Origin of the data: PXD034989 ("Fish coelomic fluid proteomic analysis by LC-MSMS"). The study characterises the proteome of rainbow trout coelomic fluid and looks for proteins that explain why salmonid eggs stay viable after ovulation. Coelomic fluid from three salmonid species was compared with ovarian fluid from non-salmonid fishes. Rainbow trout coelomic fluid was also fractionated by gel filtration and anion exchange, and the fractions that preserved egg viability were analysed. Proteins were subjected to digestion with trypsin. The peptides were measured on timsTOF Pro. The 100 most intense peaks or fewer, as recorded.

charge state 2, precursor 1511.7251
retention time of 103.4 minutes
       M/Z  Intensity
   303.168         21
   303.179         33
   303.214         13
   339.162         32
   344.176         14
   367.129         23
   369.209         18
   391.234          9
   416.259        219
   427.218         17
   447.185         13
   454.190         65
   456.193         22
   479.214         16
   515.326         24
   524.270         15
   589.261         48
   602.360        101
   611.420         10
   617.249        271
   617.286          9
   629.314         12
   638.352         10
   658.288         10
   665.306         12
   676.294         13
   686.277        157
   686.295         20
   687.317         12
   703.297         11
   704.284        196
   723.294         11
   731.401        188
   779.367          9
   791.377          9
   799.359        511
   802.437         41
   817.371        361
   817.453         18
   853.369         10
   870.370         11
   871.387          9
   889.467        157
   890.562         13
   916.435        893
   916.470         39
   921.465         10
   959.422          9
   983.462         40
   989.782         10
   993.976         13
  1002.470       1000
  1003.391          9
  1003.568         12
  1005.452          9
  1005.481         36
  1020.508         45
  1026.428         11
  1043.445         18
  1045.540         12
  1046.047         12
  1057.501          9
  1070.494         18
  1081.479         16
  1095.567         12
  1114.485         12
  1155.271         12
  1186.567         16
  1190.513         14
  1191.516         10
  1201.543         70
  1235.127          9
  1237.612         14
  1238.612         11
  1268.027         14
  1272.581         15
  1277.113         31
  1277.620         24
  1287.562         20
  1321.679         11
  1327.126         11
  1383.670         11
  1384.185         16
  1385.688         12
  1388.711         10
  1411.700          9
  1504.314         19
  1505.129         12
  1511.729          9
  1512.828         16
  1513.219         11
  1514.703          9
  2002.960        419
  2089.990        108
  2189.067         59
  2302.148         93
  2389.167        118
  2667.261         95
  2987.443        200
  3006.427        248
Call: ANAVDYSIVSPPTLDC[Carbamidomethyl]WLMSAESVLQR - 98%
Chemical formula: C132H208N34O43S2
Cleavages seen: 14 of 26
Observed mass: 3021.436 Da
Annotated peaks: 303.179 y2; 339.162 b4-NH3; 416.259 y3; 427.218 int. PTLD; 454.190 b5-NH3; 479.214 int. DYSI; 515.326 y4; 524.270 int. PPTLD; 602.360 y5; 617.249 b6-NH3; 703.297 b7-H2O; 704.284 b7-NH3; 731.401 y6; 802.437 y7; 817.371 b8-NH3; 889.467 y8; 916.435 b9-NH3; 1186.567 y21-NH3++; 1383.670 y24++; 1411.700 b14-NH3; 1511.729 precursor++; 2002.960 b18; 2089.990 y18; 2189.067 y19; 2302.148 y20; 2389.167 y21; 2667.261 y23